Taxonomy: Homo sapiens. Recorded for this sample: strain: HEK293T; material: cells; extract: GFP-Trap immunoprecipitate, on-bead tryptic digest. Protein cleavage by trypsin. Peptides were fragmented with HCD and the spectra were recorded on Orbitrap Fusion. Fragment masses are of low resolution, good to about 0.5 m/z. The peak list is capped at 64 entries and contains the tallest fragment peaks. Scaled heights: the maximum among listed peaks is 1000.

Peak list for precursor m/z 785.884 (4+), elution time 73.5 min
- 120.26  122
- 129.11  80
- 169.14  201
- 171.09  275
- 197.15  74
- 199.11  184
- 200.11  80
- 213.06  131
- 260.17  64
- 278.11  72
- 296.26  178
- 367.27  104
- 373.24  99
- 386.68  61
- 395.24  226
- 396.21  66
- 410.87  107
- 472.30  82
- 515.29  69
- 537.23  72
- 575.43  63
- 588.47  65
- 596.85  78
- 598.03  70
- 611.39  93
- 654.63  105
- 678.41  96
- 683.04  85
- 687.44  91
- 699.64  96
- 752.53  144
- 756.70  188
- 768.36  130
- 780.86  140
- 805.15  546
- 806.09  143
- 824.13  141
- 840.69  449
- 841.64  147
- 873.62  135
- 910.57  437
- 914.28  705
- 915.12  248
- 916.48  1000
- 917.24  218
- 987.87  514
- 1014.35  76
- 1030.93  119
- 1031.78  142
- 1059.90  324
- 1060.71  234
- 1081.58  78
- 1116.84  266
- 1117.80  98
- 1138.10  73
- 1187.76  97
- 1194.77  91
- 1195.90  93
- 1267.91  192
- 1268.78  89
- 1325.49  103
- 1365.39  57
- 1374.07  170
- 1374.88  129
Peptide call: TPPVPDSGSANGSFFAPSRDMYSHYVLLK (prob. 99%)
PTMs: none | Calculated monoisotopic mass: 3139.5073 Da | Cleavages seen: 17 of 28 | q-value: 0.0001 | Protein match: Mid1-interacting protein 1 (MID1IP1, Q9NPA3) | Position in protein: 67-95 | Measured neutral mass: 3139.507 Da
Peak assignments: 120.26 is F immonium | 129.11 is y1-H2O | 171.09 is a2 | 199.11 is b2 | 260.17 is y2 | 278.11 is b3-H2O | 296.26 is b3 | 373.24 is y3 | 386.68 is y6^2 | 395.24 is b4 | 396.21 is b4 13C | 472.30 is y4 | 756.70 is y12^2 | 805.15 is y13^2 | 840.69 is y14^2 | 914.28 is y15^2 | 916.48 is y25^3 | 987.87 is y16^2 | 1030.93 is y17^2 | 1059.90 is b21^2 or y18^2 | 1116.84 is y19^2 | 1195.90 is y21^2 | 1267.91 is y23^2 | 1325.49 is y24^2 | 1374.07 is y25^2